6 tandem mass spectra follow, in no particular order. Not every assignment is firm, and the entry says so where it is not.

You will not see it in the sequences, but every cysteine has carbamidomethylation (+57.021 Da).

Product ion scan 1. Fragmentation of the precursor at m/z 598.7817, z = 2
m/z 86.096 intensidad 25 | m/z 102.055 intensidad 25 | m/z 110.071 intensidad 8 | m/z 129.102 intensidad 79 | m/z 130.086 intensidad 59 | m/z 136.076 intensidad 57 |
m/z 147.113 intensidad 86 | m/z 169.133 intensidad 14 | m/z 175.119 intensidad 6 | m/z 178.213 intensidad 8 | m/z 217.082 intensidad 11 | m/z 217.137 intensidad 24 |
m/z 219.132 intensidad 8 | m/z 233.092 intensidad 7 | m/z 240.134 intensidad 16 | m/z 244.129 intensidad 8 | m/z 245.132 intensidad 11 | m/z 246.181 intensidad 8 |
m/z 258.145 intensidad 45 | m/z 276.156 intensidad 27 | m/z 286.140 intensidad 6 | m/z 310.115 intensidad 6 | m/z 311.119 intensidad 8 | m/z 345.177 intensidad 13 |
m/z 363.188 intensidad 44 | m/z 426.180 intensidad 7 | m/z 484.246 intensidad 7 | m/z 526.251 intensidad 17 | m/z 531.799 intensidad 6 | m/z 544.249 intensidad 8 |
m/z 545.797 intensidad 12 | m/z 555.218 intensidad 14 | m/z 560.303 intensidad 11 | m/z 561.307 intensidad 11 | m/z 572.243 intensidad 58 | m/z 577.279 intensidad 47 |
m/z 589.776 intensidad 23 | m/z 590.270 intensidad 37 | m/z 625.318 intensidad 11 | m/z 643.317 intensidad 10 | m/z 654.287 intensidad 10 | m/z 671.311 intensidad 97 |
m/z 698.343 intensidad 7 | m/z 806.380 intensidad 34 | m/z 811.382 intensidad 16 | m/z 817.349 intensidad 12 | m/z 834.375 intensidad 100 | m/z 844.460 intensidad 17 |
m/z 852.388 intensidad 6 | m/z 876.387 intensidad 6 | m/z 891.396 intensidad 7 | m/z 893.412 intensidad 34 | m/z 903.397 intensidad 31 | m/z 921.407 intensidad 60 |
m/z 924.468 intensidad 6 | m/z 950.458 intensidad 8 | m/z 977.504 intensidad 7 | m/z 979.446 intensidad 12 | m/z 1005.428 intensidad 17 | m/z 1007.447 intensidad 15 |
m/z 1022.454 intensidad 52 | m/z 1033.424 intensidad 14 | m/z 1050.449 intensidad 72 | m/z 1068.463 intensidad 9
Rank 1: no peptide assigned

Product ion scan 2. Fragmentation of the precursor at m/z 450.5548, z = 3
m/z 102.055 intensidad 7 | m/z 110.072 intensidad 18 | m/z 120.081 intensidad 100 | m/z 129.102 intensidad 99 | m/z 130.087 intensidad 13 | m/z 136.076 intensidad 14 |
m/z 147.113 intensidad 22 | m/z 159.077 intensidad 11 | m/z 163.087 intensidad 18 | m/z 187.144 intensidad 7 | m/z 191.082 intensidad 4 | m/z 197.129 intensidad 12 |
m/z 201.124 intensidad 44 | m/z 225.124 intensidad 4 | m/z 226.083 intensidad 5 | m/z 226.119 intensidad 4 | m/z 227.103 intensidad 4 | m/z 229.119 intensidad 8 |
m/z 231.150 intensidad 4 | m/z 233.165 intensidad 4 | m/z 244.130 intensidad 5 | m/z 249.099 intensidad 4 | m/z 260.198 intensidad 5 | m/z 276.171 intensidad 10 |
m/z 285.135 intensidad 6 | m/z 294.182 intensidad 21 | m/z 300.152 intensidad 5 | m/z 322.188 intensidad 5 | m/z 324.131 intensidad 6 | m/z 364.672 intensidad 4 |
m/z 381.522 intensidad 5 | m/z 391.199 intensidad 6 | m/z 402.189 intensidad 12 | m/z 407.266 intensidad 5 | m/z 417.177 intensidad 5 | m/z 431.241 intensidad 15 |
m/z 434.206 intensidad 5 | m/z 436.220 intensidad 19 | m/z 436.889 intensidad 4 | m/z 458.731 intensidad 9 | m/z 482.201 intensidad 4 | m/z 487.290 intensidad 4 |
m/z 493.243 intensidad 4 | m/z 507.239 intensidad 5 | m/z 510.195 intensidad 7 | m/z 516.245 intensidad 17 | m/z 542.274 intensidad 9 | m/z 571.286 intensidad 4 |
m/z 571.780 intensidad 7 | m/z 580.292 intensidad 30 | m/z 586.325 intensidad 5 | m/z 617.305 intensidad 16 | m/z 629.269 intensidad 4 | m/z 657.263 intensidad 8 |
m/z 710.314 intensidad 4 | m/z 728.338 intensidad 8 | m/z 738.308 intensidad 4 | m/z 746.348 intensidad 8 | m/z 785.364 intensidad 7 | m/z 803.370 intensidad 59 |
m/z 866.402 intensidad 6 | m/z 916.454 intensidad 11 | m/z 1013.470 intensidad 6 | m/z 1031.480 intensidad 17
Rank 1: [Acetyl]-FKDLGEEHFKG via the M+1 peak
Probability correct: 0.90
Other contenders: none
Calculated monoisotopic mass: 1347.6459 Da
Ion assignments: 102.06 (immonium E), 110.07 (immonium H), 120.08 (immonium F), 201.12 (int DL-28), 229.12 (int DL), 244.13 (int KD), 276.17 (int FK), 285.14 (int HF), 300.15 (y5-18^2+), 364.67 (y6-18^2+), 402.19 (y7^2+), 458.73 (y8^2+), 507.24 (y9-18^2+), 516.25 (y9^2+), 542.27 (int EHFK), 571.29 (y10-18^2+), 571.78 (y10-17^2+), 580.29 (y10^2+), 617.31 (y5), 728.34 (y6-18), 746.35 (y6), 785.36 (y7-18), 803.37 (y7), 916.45 (y8), 1013.47 (y9-18), 1031.48 (y9)

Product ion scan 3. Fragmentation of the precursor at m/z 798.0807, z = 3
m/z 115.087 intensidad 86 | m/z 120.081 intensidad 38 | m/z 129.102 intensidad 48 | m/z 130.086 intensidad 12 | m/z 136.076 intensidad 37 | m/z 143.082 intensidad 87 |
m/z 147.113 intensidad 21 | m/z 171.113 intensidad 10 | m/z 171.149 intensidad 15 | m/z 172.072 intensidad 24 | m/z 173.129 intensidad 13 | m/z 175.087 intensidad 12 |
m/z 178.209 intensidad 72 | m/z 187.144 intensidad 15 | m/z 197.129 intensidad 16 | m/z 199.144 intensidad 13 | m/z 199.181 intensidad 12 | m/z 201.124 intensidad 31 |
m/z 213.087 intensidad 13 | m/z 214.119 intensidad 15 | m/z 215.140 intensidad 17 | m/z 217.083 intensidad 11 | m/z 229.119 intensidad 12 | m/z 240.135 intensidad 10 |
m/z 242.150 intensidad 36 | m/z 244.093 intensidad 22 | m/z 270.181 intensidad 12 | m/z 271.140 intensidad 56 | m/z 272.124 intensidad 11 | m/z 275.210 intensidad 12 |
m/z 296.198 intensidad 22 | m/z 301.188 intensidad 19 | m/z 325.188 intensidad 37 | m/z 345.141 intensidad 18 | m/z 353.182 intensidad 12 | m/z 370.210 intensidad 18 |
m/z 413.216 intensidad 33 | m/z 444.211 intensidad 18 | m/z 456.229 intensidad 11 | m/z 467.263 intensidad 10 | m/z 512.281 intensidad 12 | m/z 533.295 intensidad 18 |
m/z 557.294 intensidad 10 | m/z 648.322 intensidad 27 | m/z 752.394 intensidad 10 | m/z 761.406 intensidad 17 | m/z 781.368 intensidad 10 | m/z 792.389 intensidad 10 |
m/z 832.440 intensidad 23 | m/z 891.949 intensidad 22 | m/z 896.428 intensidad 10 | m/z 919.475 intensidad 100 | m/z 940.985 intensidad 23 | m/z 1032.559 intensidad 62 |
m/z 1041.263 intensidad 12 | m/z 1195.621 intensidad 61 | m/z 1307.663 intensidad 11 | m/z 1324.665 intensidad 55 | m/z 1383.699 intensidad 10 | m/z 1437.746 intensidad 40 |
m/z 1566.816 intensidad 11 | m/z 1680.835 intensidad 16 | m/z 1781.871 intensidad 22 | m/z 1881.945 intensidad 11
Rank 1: [Acetyl]-VVN[Deamidated]GVVTDQLEYLSAIDEEKK
Probability correct: 0.95
Other contenders: none
Calculated monoisotopic mass: 2391.2057 Da
Ion assignments: 129.10 (y1-18), 130.09 (y1-17), 136.08 (immonium Y), 147.11 (y1), 272.12 (int VN[Deamidated]G), 275.21 (y2), 345.14 (int TDQ), 444.21 (int VTDQ), 533.30 (y4), 648.32 (y5), 761.41 (y6), 832.44 (y7), 919.48 (y8), 940.99 (y16^2+), 1032.56 (y9), 1195.62 (y10), 1324.67 (y11), 1437.75 (y12), 1680.84 (y14), 1781.87 (y15)

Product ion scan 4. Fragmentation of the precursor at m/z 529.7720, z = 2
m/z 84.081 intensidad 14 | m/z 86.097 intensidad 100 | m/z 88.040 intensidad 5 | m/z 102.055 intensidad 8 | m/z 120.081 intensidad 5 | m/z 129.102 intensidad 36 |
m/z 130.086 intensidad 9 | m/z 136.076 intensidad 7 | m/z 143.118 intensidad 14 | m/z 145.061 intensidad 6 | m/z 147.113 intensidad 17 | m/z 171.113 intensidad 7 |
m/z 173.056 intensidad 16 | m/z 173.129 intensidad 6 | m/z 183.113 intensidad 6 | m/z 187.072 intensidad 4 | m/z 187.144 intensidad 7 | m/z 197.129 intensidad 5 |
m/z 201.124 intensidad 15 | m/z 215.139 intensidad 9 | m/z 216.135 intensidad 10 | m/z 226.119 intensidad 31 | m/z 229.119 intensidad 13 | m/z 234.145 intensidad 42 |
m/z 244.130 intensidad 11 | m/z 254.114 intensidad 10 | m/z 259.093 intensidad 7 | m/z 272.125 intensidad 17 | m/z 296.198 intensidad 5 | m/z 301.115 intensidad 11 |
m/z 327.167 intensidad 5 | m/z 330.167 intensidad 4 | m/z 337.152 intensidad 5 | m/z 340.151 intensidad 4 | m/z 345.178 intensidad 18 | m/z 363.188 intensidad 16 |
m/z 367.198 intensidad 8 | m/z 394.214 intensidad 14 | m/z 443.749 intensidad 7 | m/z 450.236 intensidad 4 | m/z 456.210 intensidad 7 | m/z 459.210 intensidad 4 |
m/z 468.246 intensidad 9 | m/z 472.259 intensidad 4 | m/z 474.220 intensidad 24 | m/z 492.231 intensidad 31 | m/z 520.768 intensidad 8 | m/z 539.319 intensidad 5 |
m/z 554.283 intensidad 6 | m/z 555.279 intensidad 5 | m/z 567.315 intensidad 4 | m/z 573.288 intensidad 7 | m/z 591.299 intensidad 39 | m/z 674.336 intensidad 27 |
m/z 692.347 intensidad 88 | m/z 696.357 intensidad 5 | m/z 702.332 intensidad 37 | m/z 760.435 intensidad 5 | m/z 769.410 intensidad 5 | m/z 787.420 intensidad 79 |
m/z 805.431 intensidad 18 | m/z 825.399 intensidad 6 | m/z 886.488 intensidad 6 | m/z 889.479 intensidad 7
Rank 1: [Glu->pyro-Glu]-ELKN[Deamidated]N[Deamidated]IESK
Probability correct: 0.99
Other contenders: none
Calculated monoisotopic mass: 1057.5292 Da
Ion assignments: 84.08 (immonium K-17), 86.10 (immonium L/I), 102.06 (immonium E), 129.10 (y1-18), 130.09 (y1-17), 147.11 (y1), 197.13 (a2), 216.14 (y2-18), 234.15 (y2), 330.17 (int IES), 345.18 (y3-18), 363.19 (y3), 450.24 (b4-18), 468.25 (b4), 520.77 (parent-18^2+), 573.29 (y5-18), 591.30 (y5), 696.36 (b6), 825.40 (b7)

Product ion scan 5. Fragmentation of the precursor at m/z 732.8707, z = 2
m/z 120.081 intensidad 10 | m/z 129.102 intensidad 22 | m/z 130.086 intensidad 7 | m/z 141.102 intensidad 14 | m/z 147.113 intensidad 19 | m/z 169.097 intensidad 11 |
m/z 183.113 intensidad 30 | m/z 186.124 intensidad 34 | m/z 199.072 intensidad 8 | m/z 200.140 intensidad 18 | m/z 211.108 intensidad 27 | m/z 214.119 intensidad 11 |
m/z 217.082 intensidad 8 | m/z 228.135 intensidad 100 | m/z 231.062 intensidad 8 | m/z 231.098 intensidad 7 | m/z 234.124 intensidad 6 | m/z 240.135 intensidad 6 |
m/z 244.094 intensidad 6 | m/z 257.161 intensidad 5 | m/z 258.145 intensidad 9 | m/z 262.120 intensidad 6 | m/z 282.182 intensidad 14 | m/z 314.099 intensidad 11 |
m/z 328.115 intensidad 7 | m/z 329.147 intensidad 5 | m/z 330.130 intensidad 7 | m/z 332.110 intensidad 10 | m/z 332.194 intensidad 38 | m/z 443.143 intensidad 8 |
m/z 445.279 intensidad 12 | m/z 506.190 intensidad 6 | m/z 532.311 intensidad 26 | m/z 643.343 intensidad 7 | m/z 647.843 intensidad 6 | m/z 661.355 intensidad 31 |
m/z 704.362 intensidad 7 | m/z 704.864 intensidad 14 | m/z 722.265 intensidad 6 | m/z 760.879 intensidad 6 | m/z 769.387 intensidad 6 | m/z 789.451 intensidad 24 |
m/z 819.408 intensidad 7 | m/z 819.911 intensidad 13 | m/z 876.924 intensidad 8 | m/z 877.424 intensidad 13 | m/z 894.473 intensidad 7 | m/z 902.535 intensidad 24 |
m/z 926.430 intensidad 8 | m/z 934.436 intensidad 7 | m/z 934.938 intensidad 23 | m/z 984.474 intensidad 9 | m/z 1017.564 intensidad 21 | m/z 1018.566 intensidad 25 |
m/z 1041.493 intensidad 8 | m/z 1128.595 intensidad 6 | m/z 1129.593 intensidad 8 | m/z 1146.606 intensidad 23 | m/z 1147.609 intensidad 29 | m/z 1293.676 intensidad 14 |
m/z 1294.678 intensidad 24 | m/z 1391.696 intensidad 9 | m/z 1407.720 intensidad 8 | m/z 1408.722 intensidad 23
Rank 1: unknown

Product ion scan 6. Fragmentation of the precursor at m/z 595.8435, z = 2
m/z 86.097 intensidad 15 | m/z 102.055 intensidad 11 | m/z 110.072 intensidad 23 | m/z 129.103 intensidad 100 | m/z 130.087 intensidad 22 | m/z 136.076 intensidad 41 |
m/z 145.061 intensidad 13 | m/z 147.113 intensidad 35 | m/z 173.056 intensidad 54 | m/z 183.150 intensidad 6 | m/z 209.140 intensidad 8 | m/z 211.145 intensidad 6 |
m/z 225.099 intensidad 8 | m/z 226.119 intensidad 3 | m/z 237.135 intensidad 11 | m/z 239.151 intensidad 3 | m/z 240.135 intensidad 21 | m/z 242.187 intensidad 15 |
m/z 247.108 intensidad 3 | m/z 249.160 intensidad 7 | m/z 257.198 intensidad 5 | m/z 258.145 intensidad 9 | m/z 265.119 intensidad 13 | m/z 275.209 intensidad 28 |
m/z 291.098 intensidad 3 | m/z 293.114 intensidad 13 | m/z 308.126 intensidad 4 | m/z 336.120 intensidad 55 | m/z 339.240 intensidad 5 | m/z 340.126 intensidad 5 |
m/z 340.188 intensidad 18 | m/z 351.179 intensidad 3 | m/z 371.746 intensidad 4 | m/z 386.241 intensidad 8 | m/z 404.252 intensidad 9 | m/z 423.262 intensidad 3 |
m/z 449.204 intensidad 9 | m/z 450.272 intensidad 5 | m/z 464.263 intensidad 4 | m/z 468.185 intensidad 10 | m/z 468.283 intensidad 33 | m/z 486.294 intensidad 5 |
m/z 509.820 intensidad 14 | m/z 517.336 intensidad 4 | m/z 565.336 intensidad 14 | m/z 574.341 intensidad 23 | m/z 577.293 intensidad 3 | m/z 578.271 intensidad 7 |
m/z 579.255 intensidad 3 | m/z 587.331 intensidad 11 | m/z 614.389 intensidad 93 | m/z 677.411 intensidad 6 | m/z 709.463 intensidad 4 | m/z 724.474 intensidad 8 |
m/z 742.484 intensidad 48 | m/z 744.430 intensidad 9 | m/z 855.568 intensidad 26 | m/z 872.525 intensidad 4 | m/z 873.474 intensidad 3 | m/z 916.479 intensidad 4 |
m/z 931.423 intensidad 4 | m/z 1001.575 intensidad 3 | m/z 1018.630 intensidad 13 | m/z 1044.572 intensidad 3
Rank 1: [Acetyl]-EYLKPIEKK via the M+1 peak
Probability correct: 0.99
Other contenders: none
Calculated monoisotopic mass: 1188.6754 Da
Ion assignments: 86.10 (immonium L/I), 102.06 (immonium E), 129.10 (y1-18), 130.09 (y1-17), 136.08 (immonium Y), 147.11 (y1), 257.20 (y2-18), 275.21 (y2), 339.24 (int LKP), 340.19 (int PIE), 371.75 (y6^2+), 386.24 (y3-18), 404.25 (y3), 468.28 (int KPIE), 509.82 (y8^2+), 517.34 (y4), 614.39 (y5), 724.47 (y6-18), 742.48 (y6), 855.57 (y7), 1018.63 (y8)

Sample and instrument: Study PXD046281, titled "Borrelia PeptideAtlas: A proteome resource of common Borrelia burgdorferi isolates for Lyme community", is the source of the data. Sample species: Borreliella burgdorferi. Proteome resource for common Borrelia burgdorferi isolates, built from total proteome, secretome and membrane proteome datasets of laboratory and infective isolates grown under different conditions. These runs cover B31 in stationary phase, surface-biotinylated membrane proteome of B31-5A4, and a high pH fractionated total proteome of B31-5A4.